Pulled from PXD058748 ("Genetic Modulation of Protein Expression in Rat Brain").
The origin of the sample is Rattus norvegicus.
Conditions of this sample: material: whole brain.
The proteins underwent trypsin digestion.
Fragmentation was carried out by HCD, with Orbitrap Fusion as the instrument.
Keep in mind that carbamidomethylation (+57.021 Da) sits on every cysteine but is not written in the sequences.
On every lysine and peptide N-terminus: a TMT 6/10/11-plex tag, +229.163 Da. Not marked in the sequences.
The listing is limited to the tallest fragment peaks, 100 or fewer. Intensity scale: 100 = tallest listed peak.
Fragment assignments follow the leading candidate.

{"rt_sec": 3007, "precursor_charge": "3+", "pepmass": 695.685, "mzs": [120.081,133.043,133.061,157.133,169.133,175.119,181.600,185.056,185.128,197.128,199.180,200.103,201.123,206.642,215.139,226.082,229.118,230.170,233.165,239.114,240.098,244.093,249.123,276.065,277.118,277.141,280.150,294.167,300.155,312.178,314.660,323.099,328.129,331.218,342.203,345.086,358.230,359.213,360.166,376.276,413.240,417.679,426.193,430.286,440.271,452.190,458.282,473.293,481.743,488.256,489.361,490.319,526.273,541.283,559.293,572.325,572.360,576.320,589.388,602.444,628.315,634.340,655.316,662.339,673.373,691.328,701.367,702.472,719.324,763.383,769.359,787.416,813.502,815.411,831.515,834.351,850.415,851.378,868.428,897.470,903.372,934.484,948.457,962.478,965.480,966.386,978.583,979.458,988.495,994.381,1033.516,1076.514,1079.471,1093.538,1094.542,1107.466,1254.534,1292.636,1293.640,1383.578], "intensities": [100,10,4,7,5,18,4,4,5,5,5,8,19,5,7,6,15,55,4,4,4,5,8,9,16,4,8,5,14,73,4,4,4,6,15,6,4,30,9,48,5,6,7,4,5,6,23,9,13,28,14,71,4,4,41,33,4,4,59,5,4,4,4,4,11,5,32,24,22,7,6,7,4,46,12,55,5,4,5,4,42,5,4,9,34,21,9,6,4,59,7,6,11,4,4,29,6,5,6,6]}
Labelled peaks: 120.081 = imm. F, 490.319 = y2, 589.388 = y3, 994.381 = b6, 834.351 = b5, 230.170 = intact tag, 376.276 = y1, 559.293 = b3, 359.213 = b1, 1107.466 = b7, 488.256 = b2, 702.472 = y4, 719.324 = b4, 966.386 = a6, 277.118 = internal FE, 342.203 = internal EIV, 831.515 = y5, 1079.471 = a7, 133.043 = imm. C(cam), 473.293 = y2-17, 276.065 = internal CD, 978.583 = y6, 249.123 = internal FE-28, 1254.534 = b8, 1383.578 = b9, 331.218 = a1, 691.328 = a4, 572.360 = y3-17, 813.502 = y5-18, 541.283 = b3-18
Top hit: EEACDCLFEIVNK
Probability correct: 99%
Mods: only the fixed ones; Elemental formula: C84[13C]8H147N19[15N]2O29S2; Calculated mass: 2084.0324 Da; Cleavages seen: 12 of 12; Neutral mass: 2084.033 Da; Residues the ladder does not order: none
Another precursor seems to contribute: QFEESEEFQTLLK [z=3] - 489.361 = y2, 602.444 = y3, 634.340 = b3, 763.383 = b4, 850.415 = b5, 979.458 = b6